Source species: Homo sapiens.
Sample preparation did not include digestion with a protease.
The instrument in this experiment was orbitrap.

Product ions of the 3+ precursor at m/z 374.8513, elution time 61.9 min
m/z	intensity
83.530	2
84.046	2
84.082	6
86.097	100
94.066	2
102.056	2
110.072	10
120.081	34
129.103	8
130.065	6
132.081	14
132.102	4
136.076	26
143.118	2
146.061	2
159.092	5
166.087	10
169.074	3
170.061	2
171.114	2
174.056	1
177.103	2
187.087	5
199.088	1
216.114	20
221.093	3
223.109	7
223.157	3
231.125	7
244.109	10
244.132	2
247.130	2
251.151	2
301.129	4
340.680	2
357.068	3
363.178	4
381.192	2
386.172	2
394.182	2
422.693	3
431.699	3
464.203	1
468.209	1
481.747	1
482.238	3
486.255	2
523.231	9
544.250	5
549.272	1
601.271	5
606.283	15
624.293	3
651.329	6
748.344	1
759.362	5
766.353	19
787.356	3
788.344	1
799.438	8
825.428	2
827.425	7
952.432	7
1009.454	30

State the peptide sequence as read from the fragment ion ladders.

The neutral mass of the precursor (m/z 374.8513, 3+) is 1121.532 Da.

In the y series, reading runs from the C-terminus and begins at water plus a proton (19.018):
y1 166.087: +147.069 = F
y2 223.109: +57.022 = G
y3 386.172: +163.063 = Y
y4 523.231: +137.059 = H
y5 651.329: +128.098 = K
y6 766.353: +115.024 = D
y7 952.432: +186.079 = W
y8 1009.454: +57.022 = G
Spacing between the final y ion and MH+: 113.09 = L/I

Match: IGWDKHYGF, calculated mass 1121.529 Da. Caveat: nothing in these steps tells L from I.

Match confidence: very strong, 99%
Marked peaks:
84.082  Imm-K-NH3
86.097  Imm-L/I
110.072  Imm-H
120.081  Imm-F
136.076  Imm-Y
143.118  a2
159.092  Imm-W
166.087  y1
171.114  b2
216.114  GW-CO internal
221.093  YG internal
223.109  y2
244.109  GW internal
244.132  DK internal
301.129  HY internal
381.192  DKH internal
386.172  y3
468.209  y7-NH3²⁺
523.231  y4
544.250  DKHY internal
651.329  y5
748.344  y6-H2O
766.353  y6
952.432  y7
1009.454  y8